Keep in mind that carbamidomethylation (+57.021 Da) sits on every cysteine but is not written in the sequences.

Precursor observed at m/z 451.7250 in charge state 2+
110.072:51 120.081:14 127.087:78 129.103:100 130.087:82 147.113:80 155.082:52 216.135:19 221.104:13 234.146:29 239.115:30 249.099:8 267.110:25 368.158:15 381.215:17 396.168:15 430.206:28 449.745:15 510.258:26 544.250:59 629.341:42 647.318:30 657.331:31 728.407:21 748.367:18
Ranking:
- GPTHEFSK (very high)
Modifications: none
Chemical formula: C40H59N11O13
Calculated mass: 901.4294 Da
Protein match: Alpha-2-macroglobulin (A2M, F6QAD8)
Species: Equus caballus
Measured neutral mass: 901.435 Da
Peak annotations:
H immonium 110.072
F immonium 120.081
a2 127.087
y1-H2O 129.103
y1-NH3 130.087
y1 147.113
b2 155.082
y2-H2O 216.135
internal-TH-H2O 221.104
y2 234.146
internal-TH 239.115
internal-HE-H2O 249.099
internal-HE 267.110
internal-THE 368.158
y3 381.215
y4 510.258
y5 647.318
y6 748.367

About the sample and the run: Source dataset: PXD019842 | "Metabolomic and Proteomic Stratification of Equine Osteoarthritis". Sample source (organism): Equus caballus. Experimental condition: material: synovial fluid; extract: ProteoMiner depleted. Enzymatic digestion was performed using trypsin. Instrument used: Q Exactive.